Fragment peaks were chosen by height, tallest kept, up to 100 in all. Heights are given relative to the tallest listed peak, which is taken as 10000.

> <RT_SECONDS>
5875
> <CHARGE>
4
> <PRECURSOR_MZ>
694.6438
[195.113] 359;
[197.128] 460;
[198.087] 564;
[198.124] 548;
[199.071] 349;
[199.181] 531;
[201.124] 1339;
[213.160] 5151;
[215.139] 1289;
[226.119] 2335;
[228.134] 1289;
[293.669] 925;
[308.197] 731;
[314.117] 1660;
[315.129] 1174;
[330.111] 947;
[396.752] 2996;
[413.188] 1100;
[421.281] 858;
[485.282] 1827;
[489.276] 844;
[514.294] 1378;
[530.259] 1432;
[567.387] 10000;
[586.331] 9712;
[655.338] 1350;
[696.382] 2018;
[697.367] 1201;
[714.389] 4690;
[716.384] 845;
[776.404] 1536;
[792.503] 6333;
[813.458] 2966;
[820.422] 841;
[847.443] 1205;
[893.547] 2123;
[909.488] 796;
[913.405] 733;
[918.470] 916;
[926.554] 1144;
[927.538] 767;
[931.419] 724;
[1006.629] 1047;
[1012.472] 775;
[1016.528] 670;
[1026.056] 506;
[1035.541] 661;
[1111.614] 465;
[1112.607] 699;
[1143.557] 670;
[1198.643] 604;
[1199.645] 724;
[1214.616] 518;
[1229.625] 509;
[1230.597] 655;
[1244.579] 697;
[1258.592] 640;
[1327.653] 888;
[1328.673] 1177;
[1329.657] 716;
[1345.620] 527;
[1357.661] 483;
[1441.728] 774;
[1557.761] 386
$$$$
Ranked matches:
  VLVDSLVDDDRTLQSLLTPQPPLLK | 0.90
PTMs: none
Formula: C124H211N31O40
Mass error: +1.1 ppm
Bond coverage: 7 of 24
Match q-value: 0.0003
Order taken from the database: V1-L2, V3-S5, L6-T12, L13-L16, P19-Q20, P21-K25
Fragment matches:
b2 213.16
internal PPL 308.20
y7²⁺ 396.75
internal PPLL 421.28
b5 514.29
y5 567.39
b14-H2O²⁺ 776.40
y7 792.50
b15-NH3²⁺ 820.42
y8 893.55
y9 1006.63
b12 1328.67

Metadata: Organism: Mus musculus. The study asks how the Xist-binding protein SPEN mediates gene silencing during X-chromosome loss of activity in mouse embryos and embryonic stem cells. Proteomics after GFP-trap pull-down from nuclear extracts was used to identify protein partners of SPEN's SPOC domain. The sample: material: nuclear extract; extract: GFP-trap immunoprecipitate. The protease used was trypsin. Setup: Q Exactive HF-X, HCD.